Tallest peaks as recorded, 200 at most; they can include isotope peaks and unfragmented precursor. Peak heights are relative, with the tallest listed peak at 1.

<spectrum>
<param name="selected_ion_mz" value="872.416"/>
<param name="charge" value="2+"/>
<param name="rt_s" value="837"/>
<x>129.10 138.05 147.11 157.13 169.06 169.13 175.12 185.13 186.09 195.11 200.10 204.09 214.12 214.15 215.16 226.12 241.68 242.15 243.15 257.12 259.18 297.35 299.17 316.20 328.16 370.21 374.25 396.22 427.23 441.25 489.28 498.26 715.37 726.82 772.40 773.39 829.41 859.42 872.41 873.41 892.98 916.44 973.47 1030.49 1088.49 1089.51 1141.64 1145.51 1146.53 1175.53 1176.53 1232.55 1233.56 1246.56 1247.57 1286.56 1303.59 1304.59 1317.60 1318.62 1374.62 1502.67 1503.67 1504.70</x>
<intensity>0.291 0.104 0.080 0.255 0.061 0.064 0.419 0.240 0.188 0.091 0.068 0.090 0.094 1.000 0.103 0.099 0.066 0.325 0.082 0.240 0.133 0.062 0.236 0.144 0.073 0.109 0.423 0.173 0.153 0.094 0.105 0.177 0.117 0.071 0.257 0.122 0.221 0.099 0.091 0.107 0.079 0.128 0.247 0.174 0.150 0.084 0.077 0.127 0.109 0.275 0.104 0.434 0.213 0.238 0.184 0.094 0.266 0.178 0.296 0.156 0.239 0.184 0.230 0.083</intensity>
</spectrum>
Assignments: y1 +R = 175.12; y3 +AK = 374.25; y4 +D = 489.28; y6 +PE = 715.37; y7 +G = 772.40; y8 +S = 859.42; y9 +N = 973.47; y10 +D = 1088.49; y11 +S = 1175.53; y12 +A = 1246.56; y13 +A = 1317.60; y15 +GQ = 1502.67; b2 +[+57.0215]-AL = 242.15; b3 +G = 299.17; b4 +Q = 427.23; b5 +A = 498.26; a2 = 214.15; prec++ = 872.41; GQ internal = 186.09; QA internal = 200.10; GQA internal = 257.12; GQAA internal = 328.16; LGQA internal = 370.21; a2 iso1 = 215.16; b2 iso1 = 243.15; y7 iso1 = 773.39; y11 iso1 = 1176.53; y12 iso1 = 1247.57; y15 iso1 = 1503.67
Interpretation: [+57.0215]-ALGQAASDNSGPEDAKR - possible; else ALGQAASDNSGPE[+57.0215]DAKR - unlikely; else ALGQAASD[+57.0215]NSGPEDAKR - unlikely
The site of the modification is ambiguous.

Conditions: Source organism: Homo sapiens. The sample was digested using trypsin. Fragmentation by HCD; spectra measured on Q Exactive.